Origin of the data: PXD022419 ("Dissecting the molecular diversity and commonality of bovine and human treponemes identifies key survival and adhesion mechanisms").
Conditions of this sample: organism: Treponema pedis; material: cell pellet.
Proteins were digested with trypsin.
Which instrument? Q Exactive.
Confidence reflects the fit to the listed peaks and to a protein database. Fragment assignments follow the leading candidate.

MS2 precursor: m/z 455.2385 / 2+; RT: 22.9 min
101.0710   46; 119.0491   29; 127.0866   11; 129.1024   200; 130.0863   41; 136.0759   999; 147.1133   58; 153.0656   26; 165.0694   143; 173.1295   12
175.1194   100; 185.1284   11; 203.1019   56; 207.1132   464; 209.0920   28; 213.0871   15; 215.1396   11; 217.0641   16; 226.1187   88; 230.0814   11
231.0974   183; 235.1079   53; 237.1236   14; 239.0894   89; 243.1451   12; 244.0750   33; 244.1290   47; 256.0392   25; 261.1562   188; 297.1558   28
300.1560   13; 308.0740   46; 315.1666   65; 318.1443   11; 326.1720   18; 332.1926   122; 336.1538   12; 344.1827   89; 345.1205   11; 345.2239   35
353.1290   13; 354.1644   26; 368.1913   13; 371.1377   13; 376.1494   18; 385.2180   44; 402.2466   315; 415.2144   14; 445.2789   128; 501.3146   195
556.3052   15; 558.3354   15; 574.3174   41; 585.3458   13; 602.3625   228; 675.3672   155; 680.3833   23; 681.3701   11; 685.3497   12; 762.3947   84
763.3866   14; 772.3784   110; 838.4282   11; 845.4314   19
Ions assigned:
147.1133,y1
261.1562,y2
332.1926,y3
445.2789,y4
574.3174,y5
675.3672,y6
838.4282,y7
235.1079,b2
336.1538,b3
129.1024,y1-H2O
130.0863,y1-NH3
243.1451,y2-H2O
244.1290,y2-NH3
315.1666,y3-NH3
556.3052,y5-H2O
318.1443,b3-H2O
207.1132,a2
185.1284,internal-LA
203.1019,internal-TE-CO
213.0871,internal-TE-H2O
231.0974,internal-TE
326.1720,internal-TEL-H2O
344.1827,internal-TEL
136.0759,imm. Y
Candidates: {"AYTELANK": "99%"}
Mods: none
Elemental formula: C40H64N10O14
Monoisotopic mass: 908.4603 Da
Precursor mass error: +2.3 ppm
Share of listed intensity explained: 60%
Bonds covered: 7 of 7
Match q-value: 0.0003
Protein: Treponemal membrane protein (TPE_0312, S5ZXV9)
Order taken from the database: none
Likely co-fragmented peptide: M(ox)C(cam)TVGGIR, 2+, precursor 455.22. Ions: y1 175.1194, b2 308.0740, y3 345.2239, y4 402.2466, y5 501.3146, y6 602.3625, y7 762.3947